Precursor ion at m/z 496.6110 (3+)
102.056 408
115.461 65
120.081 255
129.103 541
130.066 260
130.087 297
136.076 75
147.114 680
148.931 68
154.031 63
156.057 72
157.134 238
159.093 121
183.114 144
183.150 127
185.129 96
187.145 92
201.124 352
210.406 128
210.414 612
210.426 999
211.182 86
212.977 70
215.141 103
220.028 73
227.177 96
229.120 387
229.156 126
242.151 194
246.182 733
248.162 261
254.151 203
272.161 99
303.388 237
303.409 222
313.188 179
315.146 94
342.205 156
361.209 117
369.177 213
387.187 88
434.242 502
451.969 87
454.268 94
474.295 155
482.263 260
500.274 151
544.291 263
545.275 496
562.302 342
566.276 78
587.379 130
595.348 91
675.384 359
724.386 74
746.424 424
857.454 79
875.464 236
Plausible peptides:
- LDLGTLEAIQWTK	almost certain, 99%
Molecular formula: C68H110N16O21; Calculated mass: 1486.8031 Da; Explained intensity: 59%; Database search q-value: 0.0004; Neutral mass: 1486.811 Da
Peaks accounted for: immonium E (102.056); y1-H2O (129.103); y1-NH3 (130.087); y1 (147.114); internal-AI-CO (157.134); immonium W (159.093); internal-AI (185.129); internal-TL-CO (187.145); a2 (201.124); internal-TL (215.141); b2 (229.120); internal-IQ (242.151); y2 (248.162); internal-LGT-H2O (254.151); internal-LGT (272.161); internal-AIQ (313.188); internal-QW (315.146); b3 (342.205); internal-DLGT (387.187); y3 (434.242); b5-H2O (482.263); b5 (500.274); y4-H2O (544.291); y4-NH3 (545.275); y4 (562.302); b6-H2O (595.348); y5 (675.384); b7-H2O (724.386); y6 (746.424); y7-H2O (857.454); y7 (875.464)

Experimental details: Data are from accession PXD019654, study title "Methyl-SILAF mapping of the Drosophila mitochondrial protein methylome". Species sampled: Drosophila melanogaster. For digestion, trypsin was used. Frag. method: HCD.